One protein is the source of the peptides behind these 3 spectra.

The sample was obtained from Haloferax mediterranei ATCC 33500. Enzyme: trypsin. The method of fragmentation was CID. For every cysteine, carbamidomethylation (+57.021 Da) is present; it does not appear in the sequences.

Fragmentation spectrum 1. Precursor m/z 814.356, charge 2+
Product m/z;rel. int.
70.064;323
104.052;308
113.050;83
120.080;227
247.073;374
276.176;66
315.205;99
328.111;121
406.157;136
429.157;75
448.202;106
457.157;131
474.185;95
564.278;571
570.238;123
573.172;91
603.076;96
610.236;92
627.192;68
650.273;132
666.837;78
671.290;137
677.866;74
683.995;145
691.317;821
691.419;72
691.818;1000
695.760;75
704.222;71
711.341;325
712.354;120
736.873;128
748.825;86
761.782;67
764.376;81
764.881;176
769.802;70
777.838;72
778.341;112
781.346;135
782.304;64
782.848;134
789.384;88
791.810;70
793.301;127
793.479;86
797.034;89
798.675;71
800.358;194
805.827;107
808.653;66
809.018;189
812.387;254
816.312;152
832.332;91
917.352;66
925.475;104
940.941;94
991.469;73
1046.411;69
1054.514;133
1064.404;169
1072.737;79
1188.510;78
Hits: {"MDPDDELTFPYER": 0.99}
Peak identities: 564.28: y4+; 711.34: y5+ +F; 812.39: y6+ +T; 925.48: y7+ +L; 1054.51: y8+ +E; 691.32: y11++ +PDD; 748.83: y12++ +D; 247.07: b2+ +MD; 816.31: b7+; 917.35: b8+ +T; 1064.40: b9+ +F; 1046.41: b9-H2O+; 805.83: p-NH3++; 328.11: internal DPD; 457.16: internal PDDE; 570.24: internal PDDEL; 70.06: immonium P; 104.05: immonium M; 120.08: immonium F; 691.82: y11++ M+1

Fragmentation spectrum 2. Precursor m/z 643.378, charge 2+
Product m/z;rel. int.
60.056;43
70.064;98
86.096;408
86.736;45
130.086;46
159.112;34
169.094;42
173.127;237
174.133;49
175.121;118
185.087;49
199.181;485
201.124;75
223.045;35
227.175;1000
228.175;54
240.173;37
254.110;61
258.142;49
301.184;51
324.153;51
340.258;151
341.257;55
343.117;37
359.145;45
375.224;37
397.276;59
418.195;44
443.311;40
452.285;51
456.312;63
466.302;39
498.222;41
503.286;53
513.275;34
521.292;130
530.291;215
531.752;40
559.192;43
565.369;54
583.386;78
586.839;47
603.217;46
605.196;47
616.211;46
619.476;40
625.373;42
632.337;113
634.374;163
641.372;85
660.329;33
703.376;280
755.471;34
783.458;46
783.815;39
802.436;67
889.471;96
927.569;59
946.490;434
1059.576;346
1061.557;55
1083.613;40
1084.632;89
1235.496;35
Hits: {"ILLGSVAEQTVR": 0.99}
Peak identities: 175.12: y1+ +R; 503.29: y4+ +QTV; 632.34: y5+ +E; 703.38: y6+ +A; 802.44: y7+ +V; 889.47: y8+ +S; 946.49: y9+ +G; 1059.58: y10+ +L; 530.29: y10++; 586.84: y11++ +L; 227.18: b2+ +IL; 340.26: b3+ +L; 397.28: b4+ +G; 583.39: b6+ +SV; 783.46: b8+ +AE; 521.29: y10-H2O++; 466.30: b5-H2O+; 565.37: b6-H2O+; 199.18: a2+; 634.37: p-H2O++; 173.13: internal TV-CO; 201.12: internal TV; 258.14: internal LGS; 86.10: immonium L/I; 174.13: internal TV-CO M+1

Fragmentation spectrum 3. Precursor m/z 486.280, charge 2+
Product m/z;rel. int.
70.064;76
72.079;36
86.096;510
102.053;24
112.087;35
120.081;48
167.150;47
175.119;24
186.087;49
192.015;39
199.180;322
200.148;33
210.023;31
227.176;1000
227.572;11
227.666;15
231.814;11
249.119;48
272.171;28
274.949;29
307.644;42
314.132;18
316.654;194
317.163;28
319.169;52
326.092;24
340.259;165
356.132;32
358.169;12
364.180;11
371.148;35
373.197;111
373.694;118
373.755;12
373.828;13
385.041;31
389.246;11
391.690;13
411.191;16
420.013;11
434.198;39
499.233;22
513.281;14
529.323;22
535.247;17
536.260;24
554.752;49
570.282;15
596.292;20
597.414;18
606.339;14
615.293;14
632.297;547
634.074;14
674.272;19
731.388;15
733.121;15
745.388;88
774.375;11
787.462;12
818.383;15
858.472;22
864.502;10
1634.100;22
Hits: {"ILIPTDGSR": 0.99}
Peak identities: 175.12: y1+ +R; 319.17: y3+ +GS; 434.20: y4+ +D; 535.25: y5+ +T; 632.30: y6+ +P; 316.65: y6++; 745.39: y7+ +I; 373.20: y7++; 858.47: y8+ +L; 227.18: b2+ +IL; 340.26: b3+ +I; 307.64: y6-H2O++; 199.18: a2+; 70.06: immonium P; 86.10: immonium L/I; 112.09: immonium R-NH3

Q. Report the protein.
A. Stress response protein (usp, I3RBA8).

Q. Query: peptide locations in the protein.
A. MDPDDELTFPYER (139-151), ILIPTDGSR (152-160), ILLGSVAEQTVR (265-276).

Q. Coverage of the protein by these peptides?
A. The covered part amounts to 34 of 289 residues (12%).